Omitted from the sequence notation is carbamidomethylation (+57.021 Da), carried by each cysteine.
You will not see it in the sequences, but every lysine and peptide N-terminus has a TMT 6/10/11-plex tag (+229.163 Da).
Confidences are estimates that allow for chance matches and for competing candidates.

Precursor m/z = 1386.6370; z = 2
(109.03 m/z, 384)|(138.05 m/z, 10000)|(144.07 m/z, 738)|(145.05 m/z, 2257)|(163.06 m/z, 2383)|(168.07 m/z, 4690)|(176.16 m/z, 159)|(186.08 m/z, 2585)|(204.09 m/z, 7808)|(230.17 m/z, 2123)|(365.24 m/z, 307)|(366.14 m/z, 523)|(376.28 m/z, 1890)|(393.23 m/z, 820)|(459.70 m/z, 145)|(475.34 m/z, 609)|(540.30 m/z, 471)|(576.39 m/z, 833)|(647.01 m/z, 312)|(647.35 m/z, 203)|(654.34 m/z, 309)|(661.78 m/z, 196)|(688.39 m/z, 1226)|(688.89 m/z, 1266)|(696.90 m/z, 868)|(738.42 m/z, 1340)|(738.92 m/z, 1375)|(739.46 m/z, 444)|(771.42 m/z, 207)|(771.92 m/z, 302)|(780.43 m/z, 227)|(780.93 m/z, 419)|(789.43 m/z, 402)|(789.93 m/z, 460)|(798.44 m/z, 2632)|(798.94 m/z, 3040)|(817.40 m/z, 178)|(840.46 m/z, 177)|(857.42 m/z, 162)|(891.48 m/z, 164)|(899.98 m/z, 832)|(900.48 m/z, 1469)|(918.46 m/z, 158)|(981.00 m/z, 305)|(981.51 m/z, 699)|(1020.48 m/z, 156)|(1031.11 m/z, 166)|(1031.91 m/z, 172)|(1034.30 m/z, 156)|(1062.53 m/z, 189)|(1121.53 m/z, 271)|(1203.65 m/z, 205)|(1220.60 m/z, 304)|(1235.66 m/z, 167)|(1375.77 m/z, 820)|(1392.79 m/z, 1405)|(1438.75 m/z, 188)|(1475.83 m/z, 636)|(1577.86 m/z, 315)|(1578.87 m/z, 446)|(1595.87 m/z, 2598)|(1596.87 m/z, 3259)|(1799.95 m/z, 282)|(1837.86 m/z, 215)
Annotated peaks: 376.28 y1, 475.34 y2, 576.39 y3, 739.46 y4, 393.23 b1, 540.30 b2, 654.34 b3, 817.40 b4, 918.46 b5, 365.24 a1, 138.05 HexNAc fragment, 144.07 HexNAc fragment, 168.07 HexNAc-2H2O, 186.08 HexNAc-H2O, 204.09 HexNAc, 366.14 HexHexNAc, 696.90 Y0++, 798.44 Y1++, 899.98 Y2++, 981.00 Y3++, 1392.79 Y0, 1595.87 Y1, 230.17 whole tag, 798.94 Y1++ M+1, 900.48 Y2++ M+1, 981.51 Y3++ M+1, 1596.87 Y1 M+1
Top hit: YFN(HexNAc2Hex6)YTVK isolated at M+1 - strong
PTMs: an N-glycan of composition HexNAc2Hex6 on N3 | Chemical formula: C114[13C]8H189N13[15N]2O56 | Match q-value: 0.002 | Protein's organism: Mus musculus | Order not shown by the fragments: none

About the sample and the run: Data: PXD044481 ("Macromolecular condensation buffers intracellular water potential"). The sample derives from Mus musculus. The sample was digested using trypsin. Run on Q Exactive, fragmented with HCD.